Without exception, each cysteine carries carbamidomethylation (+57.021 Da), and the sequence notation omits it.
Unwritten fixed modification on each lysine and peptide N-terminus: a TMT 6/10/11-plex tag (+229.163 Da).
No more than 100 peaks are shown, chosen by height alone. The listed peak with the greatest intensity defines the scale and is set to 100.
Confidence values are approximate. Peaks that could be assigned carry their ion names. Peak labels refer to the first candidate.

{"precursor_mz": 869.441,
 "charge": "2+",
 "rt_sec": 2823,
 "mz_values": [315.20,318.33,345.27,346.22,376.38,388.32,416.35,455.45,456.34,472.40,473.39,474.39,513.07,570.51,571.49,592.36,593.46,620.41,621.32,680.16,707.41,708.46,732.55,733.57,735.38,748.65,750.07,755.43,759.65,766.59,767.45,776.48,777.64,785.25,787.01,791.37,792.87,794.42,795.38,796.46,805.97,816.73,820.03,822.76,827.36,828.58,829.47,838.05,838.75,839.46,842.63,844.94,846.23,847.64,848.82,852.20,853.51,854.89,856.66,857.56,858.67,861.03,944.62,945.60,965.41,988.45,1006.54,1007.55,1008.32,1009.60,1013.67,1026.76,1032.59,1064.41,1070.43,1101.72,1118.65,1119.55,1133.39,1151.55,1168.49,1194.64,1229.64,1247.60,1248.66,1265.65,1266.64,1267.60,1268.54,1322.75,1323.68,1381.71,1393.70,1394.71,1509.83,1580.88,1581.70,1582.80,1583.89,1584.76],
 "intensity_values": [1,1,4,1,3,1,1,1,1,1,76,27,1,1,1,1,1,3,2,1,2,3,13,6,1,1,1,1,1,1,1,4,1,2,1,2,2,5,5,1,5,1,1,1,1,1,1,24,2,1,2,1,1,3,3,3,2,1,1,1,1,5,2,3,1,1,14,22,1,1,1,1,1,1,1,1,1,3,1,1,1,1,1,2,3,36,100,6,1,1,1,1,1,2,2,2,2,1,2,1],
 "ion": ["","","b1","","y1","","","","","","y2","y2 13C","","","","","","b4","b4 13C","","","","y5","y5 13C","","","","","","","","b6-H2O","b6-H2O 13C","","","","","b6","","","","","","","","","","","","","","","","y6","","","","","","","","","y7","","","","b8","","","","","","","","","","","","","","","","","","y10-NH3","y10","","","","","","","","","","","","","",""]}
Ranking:
* DAGFSSPDGSDPK - 99%
Calculated monoisotopic mass: 1736.8623 Da
Matched intensity: 44%
Bonds covered: 8 of 12
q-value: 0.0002
Species: Homo sapiens
Neutral mass: 1736.867 Da

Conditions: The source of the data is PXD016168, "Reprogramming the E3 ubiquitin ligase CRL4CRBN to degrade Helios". Material from Homo sapiens was analysed. The sample: run type: fraction series; strain: Jurkat; material: cells; health: T-cell acute lymphoblastic leukemia cell line; time: 4 hours; tmt channels: vehicle (DMSO) x3, ALV1 1 µM, ALV2 1 µM; fraction: 20. Proteins were cut into peptides with trypsin. The instrument was Orbitrap Fusion Lumos, and the fragmentation method was CID. The fragment scans are low resolution (about ±0.5 m/z).